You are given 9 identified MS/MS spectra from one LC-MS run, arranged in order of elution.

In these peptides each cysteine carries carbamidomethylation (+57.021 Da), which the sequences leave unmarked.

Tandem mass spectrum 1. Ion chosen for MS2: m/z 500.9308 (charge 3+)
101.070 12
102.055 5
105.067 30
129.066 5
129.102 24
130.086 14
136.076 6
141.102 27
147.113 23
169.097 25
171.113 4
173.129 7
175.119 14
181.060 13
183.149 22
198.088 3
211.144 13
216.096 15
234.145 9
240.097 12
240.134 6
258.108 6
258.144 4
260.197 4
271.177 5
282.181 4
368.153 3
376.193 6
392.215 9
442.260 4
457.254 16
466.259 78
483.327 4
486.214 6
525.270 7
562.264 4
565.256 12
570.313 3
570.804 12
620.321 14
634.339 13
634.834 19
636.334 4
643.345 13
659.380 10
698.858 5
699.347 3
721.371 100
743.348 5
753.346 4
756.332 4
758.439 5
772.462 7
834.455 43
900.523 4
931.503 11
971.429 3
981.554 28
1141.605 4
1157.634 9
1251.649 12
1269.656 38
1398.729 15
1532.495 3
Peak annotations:
y1 +K	147.113
y5	659.380
y6 +I	772.462
y7 +Q	900.523
y9 +QE	1157.634
y10++ +Q	643.345
b2 +SQ	216.096
y1-H2O	129.102
y1-NH3	130.086
y2-H2O	258.144
y7-NH3++	442.260
y9-H2O++	570.313
y9-NH3++	570.804
y10-H2O++	634.339
y10-NH3++	634.834
y11-NH3++	698.858
b2-H2O	198.088
immonium Q	101.070
immonium E	102.055
Proposed peptides:
  SQQQEQINRLEK (confidence 0.99)
Chemical formula: C61H105N21O23
Calculated monoisotopic mass: 1499.7692 Da
Share of listed intensity explained: 23%
Backbone bonds with an ion: 6 of 11
Order not fixed by the main ion series: S1-Q2, Q4-E5, N8-E11
Probably mixed in: APITEVSASK/2 at m/z 501.78, with b2 169.097, y2 234.145, b3 282.181, y4 392.215, y6 620.321, y7 721.371, y8 834.455, y9 931.503

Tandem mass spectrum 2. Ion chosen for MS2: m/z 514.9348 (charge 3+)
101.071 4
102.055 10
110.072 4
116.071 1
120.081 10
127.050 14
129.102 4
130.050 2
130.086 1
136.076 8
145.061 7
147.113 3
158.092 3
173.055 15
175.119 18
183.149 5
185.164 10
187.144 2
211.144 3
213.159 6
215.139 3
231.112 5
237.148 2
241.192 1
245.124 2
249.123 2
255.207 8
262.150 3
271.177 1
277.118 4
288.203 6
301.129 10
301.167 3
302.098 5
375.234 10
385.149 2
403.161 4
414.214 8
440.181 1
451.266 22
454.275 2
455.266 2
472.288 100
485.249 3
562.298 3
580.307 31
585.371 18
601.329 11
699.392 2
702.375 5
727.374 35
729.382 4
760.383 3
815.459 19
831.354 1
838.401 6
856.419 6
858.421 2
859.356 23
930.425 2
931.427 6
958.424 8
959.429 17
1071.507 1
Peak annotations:
y1 +R	175.119
y2 +S	262.150
y3 +L	375.234
y4 +P	472.288
y5 +I	585.371
b2 +YH	301.129
b3 +L	414.214
b4 +A	485.249
b8	859.356
b9 +V	958.424
b10 +I	1071.507
y1-NH3	158.092
y2-NH3	245.124
y4-H2O	454.275
a9	930.425
internal IP-CO	183.149
internal VI-CO	185.164
internal IP	211.144
internal VI	213.159
immonium H	110.072
immonium Y	136.076
Proposed peptides:
  YHLASDDGVIPLSR (confidence 0.99)
Chemical formula: C68H107N19O22
Calculated monoisotopic mass: 1541.7838 Da
Share of listed intensity explained: 45%
Backbone bonds with an ion: 9 of 13
Protein match: Mitochondrial glutamate carrier 2 (GC2, Q8INJ3)
Order not fixed by the main ion series: Y1-H2, S5-G8
Probably mixed in: GDEFEYLR/2 at m/z 514.74, with b2 173.055, y2 288.203, b3 302.098, y3 451.266, y4 580.307, y5 727.374, y6 856.419

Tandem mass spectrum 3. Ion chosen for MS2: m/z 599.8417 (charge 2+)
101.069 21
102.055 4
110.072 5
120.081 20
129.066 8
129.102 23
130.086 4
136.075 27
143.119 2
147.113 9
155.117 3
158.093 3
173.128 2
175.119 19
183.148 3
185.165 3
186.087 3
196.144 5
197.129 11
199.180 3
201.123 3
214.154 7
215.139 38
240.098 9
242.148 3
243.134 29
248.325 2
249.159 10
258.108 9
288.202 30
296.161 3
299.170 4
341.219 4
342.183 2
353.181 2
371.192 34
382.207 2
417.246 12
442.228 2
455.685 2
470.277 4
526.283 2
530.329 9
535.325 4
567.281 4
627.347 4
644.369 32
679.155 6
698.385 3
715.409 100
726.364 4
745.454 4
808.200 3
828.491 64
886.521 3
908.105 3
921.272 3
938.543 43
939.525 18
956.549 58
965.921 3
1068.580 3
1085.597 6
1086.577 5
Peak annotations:
y1 +R	175.119
y2 +L	288.202
y3 +E	417.246
y4 +L	530.329
y5 +N	644.369
y6 +A	715.409
y7 +I	828.491
y8 +Q	956.549
y9 +E	1085.597
b2 +IE	243.134
b3 +Q	371.192
y1-NH3	158.093
y5-NH3	627.347
y6-NH3	698.385
y8-H2O	938.543
y8-NH3	939.525
y9-NH3	1068.580
b3-H2O	353.181
a2	215.139
internal AN	186.087
internal QI-CO	214.154
internal EQ-H2O	240.098
internal QI	242.148
internal EQ	258.108
internal IAN	299.170
internal EQIA	442.228
immonium E	102.055
Proposed peptides:
  IEQIANLELR (confidence 0.99)
Chemical formula: C52H91N15O17
Calculated monoisotopic mass: 1197.6717 Da
Share of listed intensity explained: 71%
Backbone bonds with an ion: 9 of 9
Protein match: AT22944p (tous, Q8IHA3)
Order not fixed by the main ion series: none

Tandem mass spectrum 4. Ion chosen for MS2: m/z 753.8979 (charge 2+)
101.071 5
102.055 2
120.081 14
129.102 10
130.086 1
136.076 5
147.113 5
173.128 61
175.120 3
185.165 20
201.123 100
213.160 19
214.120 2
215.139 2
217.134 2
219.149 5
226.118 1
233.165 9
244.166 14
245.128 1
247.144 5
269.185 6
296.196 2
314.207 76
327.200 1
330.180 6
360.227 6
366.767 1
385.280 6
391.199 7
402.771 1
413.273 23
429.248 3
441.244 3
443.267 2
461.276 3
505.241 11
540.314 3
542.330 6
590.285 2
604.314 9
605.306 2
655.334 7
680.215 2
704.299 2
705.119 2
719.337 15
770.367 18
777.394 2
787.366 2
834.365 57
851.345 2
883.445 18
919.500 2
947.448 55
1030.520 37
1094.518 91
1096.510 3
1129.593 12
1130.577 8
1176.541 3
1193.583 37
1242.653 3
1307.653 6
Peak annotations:
y1 +K	147.113
y2 +P	244.166
y3 +M(ox)	391.199
y4 +N	505.241
y5 +V	604.314
y6 +D	719.337
y7 +D	834.365
y8 +I	947.448
y9 +F	1094.518
y10 +V	1193.583
b2 +TV	201.123
b3 +I	314.207
b4 +V	413.273
y1-H2O	129.102
y1-NH3	130.086
y3-CH4SO	327.200
y4-CH4SO	441.244
y5-CH4SO	540.314
y7-CH4SO	770.367
y8-CH4SO	883.445
y9-CH4SO	1030.520
y10-CH4SO	1129.593
b3-H2O	296.196
b5-H2O	542.330
a2	173.128
a4	385.280
internal VI-CO	185.165
internal VI	213.160
internal VN	214.120
internal VF-CO	219.149
internal VF	247.144
internal IVF	360.227
immonium F	120.081
Proposed peptides:
  TVIVFIDDVNM(ox)PK (confidence 0.99)
Chemical formula: C68H111N15O21S
Calculated monoisotopic mass: 1505.7800 Da
Share of listed intensity explained: 88%
Backbone bonds with an ion: 11 of 12
Protein match: Dynein heavy chain at 16F (Dhc16F, Q9VWZ3)
Order not fixed by the main ion series: T1-V2

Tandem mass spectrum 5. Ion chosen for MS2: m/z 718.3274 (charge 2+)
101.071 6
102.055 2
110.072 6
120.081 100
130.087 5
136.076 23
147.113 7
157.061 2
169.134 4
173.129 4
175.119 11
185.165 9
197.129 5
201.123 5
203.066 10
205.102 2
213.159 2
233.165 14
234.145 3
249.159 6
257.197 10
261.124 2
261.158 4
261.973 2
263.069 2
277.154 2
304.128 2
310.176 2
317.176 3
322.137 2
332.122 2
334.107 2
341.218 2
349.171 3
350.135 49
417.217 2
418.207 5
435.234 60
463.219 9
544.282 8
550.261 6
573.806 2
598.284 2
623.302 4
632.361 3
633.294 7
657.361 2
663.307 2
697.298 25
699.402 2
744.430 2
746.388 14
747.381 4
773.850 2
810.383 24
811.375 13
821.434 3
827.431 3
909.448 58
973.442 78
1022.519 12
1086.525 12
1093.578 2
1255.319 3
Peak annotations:
y1 +R	175.119
y3 +PY	435.234
y4 +D	550.261
y5 +M(ox)	697.298
y6 +L	810.383
y7 +Y	973.442
y8 +I	1086.525
b2 +SD	203.066
b3 +F	350.135
b4 +I	463.219
y3-NH3	418.207
y6-CH4SO	746.388
y7-CH4SO	909.448
b3-H2O	332.122
a3	322.137
internal FI-CO	233.165
internal IY-CO	249.159
internal LM(ox)	261.124
internal FI	261.158
internal M(ox)D	263.069
internal IY	277.154
immonium F	120.081
immonium Y	136.076
Proposed peptides:
  SDFIYLM(ox)DPYR (confidence 0.90)
Chemical formula: C66H94N14O20S
Calculated monoisotopic mass: 1434.6490 Da
Share of listed intensity explained: 76%
Backbone bonds with an ion: 8 of 10
Order not fixed by the main ion series: S1-D2, P9-Y10

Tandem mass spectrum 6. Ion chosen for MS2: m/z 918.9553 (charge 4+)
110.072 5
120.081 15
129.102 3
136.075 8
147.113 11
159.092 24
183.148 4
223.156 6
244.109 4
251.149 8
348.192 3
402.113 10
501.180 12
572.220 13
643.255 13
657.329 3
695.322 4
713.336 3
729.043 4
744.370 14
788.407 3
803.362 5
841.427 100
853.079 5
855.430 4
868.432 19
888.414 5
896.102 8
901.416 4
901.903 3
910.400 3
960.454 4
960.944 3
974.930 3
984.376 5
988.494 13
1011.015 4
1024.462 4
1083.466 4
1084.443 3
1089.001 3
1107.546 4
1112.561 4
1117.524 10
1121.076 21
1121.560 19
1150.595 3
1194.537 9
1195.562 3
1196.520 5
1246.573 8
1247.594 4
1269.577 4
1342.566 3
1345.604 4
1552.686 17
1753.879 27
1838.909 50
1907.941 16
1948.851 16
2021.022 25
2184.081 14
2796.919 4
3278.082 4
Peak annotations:
y1 +K	147.113
y6	744.370
y7 +P	841.427
y8 +F	988.494
y9 +E	1117.524
y10 +E	1246.573
y16++	960.454
b12++	657.329
b16	1753.879
b18 +PG	1907.941
b19 +I	2021.022
b19++	1011.015
b20 +Y	2184.081
b21++ +G	1121.076
y1-H2O	129.102
b16-H2O++	868.432
b21-NH3++	1112.561
internal HI	251.149
internal PPEELE	695.322
immonium H	110.072
immonium F	120.081
immonium Y	136.075
immonium W	159.092
Proposed peptides:
  DREDKPPPAHIGPELTPGIYGWEEFPPEELEK (confidence 0.90)
Chemical formula: C168H246N40O53
Calculated monoisotopic mass: 3671.7784 Da
Share of listed intensity explained: 56%
Backbone bonds with an ion: 12 of 31
Protein match: GH13165p (Rsph4a, Q9W1D3)
Order not fixed by the main ion series: D1-G12, P13-T16, P17-G18, P27-E31

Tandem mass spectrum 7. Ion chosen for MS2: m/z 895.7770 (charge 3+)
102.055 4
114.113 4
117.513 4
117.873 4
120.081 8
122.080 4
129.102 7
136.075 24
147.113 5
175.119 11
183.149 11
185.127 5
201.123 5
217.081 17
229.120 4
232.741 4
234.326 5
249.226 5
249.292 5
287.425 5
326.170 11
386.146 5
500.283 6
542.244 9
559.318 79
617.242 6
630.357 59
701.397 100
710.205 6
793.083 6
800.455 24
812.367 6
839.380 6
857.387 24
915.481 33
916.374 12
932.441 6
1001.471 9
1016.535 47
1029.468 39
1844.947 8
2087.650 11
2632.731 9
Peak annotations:
y1 +R	175.119
y5	559.318
y6 +A	630.357
y7 +A	701.397
y8 +V	800.455
y9 +D	915.481
y10 +T	1016.535
b2 +SE	217.081
b6	617.242
b9 +LEG	916.374
b10 +L	1029.468
a10	1001.471
internal VT	201.123
internal ID	229.120
internal PID	326.170
internal PIDSE	542.244
immonium E	102.055
Proposed peptides:
  SEIDGDLEGLPIDSEVTDVAAPLSSR (confidence 0.90)
Chemical formula: C113H185N29O46
Calculated monoisotopic mass: 2684.3028 Da
Share of listed intensity explained: 71%
Backbone bonds with an ion: 11 of 25
Order not fixed by the main ion series: S1-E2, I3-D6, L7-G9, P11-V16, P22-S25

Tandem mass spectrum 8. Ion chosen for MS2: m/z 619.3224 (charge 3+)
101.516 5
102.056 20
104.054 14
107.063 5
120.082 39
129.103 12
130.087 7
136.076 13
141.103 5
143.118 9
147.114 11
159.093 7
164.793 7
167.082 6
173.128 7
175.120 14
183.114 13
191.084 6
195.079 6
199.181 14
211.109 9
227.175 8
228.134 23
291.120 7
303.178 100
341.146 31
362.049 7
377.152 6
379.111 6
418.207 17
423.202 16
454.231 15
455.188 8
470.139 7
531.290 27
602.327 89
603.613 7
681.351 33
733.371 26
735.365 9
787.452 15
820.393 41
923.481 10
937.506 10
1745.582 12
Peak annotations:
y1 +R	175.120
y2 +Q	303.178
y3 +D	418.207
y4 +I	531.290
y5 +A	602.327
y6 +M	733.371
y7 +S	820.393
b2 +LN	228.134
b6	681.351
b8 +IE	923.481
b2-NH3	211.109
internal II-CO	199.181
internal II	227.175
internal PNE	341.146
internal PNEI	454.231
internal NPNE	455.188
immonium E	102.056
immonium M	104.054
Proposed peptides:
  LNPNEIIELSMAIDQR (confidence 0.99)
Chemical formula: C79H134N22O27S
Calculated monoisotopic mass: 1854.9509 Da
Share of listed intensity explained: 66%
Backbone bonds with an ion: 10 of 15
Protein match: AT13609p (Dmel\CG17005, Q9VLD1)
Order not fixed by the main ion series: L1-N2, P3-I6, I7-E8

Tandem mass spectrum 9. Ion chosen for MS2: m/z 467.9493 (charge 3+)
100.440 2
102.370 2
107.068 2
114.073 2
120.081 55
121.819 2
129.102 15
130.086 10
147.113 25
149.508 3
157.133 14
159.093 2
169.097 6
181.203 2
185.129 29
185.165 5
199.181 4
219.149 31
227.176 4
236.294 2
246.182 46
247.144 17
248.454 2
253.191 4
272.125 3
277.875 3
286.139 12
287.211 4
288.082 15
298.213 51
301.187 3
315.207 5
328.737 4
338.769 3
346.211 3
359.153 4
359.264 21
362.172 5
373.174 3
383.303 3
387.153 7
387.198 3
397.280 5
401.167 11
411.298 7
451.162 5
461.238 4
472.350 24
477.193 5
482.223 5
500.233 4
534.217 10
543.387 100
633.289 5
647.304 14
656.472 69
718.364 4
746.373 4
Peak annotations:
y1 +K	147.113
y2 +V	246.182
y3 +I	359.264
y4 +L	472.350
y5 +A	543.387
y6 +I	656.472
y6++	328.737
b2 +VF	247.144
b3 +V	346.211
b4 +D	461.238
b6 +DG	633.289
b7 +L	746.373
y1-H2O	129.102
y1-NH3	130.086
a2	219.149
internal IA-CO	157.133
internal IA	185.129
internal LI-CO	199.181
internal LI	227.176
internal DGL	286.139
internal DDG	288.082
internal LIA	298.213
internal FVD	362.172
internal VDDG	387.153
internal ALIV	397.280
internal DDGL	401.167
internal LIAL	411.298
immonium F	120.081
Proposed peptides:
  VFVDDGLIALIVK (confidence 0.99)
Chemical formula: C67H112N14O18
Calculated monoisotopic mass: 1400.8279 Da
Share of listed intensity explained: 84%
Backbone bonds with an ion: 10 of 12
Order not fixed by the main ion series: V1-F2, D5-G6

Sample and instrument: Biological source: Drosophila melanogaster. Proteomic analysis of sperm isolated from seminal vesicles of Drosophila melanogaster males to expand the sperm proteome. Sperm came from 7-day-old virgin and mated males, about 300 males pooled per replicate, with two biological replicates per condition planned. Proteins were subjected to digestion with trypsin. Acquisition was done on Q Exactive.